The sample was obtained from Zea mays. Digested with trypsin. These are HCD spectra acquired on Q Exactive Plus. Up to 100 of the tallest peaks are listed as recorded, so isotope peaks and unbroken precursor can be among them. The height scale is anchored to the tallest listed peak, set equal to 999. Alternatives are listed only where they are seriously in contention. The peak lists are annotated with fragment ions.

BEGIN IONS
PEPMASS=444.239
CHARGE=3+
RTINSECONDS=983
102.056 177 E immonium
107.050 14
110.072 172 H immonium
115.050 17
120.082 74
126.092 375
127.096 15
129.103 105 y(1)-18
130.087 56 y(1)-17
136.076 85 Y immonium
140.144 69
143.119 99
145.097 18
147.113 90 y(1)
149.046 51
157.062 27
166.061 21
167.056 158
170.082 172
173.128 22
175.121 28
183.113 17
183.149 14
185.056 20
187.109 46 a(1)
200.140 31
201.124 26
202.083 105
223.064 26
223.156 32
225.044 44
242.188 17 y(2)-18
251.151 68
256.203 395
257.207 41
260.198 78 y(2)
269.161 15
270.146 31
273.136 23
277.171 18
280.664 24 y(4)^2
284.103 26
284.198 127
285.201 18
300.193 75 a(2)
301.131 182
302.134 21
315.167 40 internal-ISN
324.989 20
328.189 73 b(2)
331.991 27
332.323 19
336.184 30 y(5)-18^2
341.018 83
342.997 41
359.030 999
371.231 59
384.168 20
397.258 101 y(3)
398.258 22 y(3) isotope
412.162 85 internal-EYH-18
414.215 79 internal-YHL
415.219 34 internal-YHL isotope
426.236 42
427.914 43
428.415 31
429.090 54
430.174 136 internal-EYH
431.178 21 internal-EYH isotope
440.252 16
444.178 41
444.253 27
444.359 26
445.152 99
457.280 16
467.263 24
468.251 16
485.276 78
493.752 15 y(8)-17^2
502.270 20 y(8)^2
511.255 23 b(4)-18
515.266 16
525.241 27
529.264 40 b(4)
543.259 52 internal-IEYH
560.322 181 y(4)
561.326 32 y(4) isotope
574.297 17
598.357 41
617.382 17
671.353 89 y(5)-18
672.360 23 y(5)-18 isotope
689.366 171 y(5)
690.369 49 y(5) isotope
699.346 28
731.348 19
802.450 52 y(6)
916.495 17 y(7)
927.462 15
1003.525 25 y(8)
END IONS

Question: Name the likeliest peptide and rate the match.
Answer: K[+86.0004]ISNIEYHLK
P(correct): 99%
Other contenders: none

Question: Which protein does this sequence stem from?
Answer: Natterin-4 (NATT4_0, A0A3L6G3Z7), residues 200 to 209; the same sequence is also encoded elsewhere (other genes: 4).

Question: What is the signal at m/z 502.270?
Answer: What appears at m/z 502.270 is y(8)^2, namely the last 8 residues (SNIEYHLK), charge 2+.

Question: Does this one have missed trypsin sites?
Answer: It has none.

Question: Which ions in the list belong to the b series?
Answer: b2 and b4.